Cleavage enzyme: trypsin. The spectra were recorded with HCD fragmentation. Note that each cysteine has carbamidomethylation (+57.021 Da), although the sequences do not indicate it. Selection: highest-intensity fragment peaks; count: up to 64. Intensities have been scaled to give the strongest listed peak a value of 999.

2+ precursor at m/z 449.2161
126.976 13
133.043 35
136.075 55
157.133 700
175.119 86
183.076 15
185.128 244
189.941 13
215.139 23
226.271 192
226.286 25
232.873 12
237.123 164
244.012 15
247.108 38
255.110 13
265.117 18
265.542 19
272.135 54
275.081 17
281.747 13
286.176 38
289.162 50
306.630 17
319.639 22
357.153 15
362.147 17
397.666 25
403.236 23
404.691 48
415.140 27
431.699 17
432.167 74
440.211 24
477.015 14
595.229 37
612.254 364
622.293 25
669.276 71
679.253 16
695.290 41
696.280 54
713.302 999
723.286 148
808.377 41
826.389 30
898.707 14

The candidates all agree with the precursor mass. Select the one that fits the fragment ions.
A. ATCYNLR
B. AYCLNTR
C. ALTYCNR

C

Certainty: 99%
Assignments: 133.043 imm(C(cam)), 136.075 imm(Y), 157.133 a2, 175.119 y1, 185.128 b2, 215.139 internal LT, 237.123 internal TY-CO, 247.108 internal TY-H2O, 265.117 internal TY, 272.135 y2-NH3, 275.081 internal CN, 286.176 b3, 289.162 y2, 306.630 y4 2+, 357.153 y5 2+, 404.691 y6-H2O 2+, 432.167 y3-NH3, 440.211 prec-H2O 2+, 595.229 y4-NH3, 612.254 y4, 695.290 y5-H2O, 696.280 y5-NH3, 713.302 y5, 808.377 y6-H2O, 826.389 y6